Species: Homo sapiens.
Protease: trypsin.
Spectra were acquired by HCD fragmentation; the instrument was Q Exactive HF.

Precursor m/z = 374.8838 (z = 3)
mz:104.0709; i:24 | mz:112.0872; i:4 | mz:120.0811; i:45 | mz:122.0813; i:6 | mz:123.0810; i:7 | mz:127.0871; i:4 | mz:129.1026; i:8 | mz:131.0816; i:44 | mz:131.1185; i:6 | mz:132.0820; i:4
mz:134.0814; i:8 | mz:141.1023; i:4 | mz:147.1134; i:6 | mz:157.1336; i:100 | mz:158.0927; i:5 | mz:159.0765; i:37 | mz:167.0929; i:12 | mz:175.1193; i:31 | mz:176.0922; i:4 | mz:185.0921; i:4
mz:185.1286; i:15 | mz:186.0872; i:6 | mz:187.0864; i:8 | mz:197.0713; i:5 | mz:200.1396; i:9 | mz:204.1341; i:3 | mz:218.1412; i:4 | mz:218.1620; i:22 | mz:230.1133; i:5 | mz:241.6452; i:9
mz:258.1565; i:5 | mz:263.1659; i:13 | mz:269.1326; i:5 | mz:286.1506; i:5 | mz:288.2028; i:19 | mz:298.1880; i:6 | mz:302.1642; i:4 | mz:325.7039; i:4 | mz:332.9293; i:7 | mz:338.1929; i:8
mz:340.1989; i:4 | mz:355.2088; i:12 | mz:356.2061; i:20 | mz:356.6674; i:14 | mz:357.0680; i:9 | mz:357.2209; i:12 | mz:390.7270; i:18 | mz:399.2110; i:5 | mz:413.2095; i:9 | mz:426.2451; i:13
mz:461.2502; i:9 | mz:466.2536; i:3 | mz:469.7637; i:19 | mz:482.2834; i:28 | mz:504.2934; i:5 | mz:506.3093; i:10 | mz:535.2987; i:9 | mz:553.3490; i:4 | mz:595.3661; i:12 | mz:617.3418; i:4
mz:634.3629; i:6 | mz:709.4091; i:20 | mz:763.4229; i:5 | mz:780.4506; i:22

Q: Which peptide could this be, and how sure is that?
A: AISAANLH[+57.0215]LR (0.90)

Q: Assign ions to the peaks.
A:
- a2+, 157.1336
- SA-CO internal, 131.0816
- SA internal, 159.0765
- y1+, 175.1193
- y3+, 482.2834
- y6+, 780.4506
- y5+, 709.4091
- y8++, 469.7637
- y2+, 288.2028
- y6++, 390.7270
- b2+, 185.1286
- y7++, 426.2451
- y4+, 595.3661
- y5++, 355.2088
- y8-NH3++, 461.2502
- NLH[+57.0215]L internal, 535.2987
- y3++, 241.6452
- AN internal, 186.0872
- y4++, 298.1880
- y1-NH3+, 158.0927
- y6-NH3+, 763.4229
- SAA internal, 230.1133
- imm(R-NH3), 112.0872
- b9-NH3++, 466.2536

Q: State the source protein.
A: Pre-mRNA-processing-splicing factor 8 (PRPF8, Q6P2Q9), residues 2077 to 2086.

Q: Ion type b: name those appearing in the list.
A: b2.

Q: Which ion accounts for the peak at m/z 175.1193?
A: m/z 175.1193 corresponds to y1+, i.e. the last residue (R), charge 1+.

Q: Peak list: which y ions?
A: y1, y2, y3, y4, y5, y6, y7 and y8.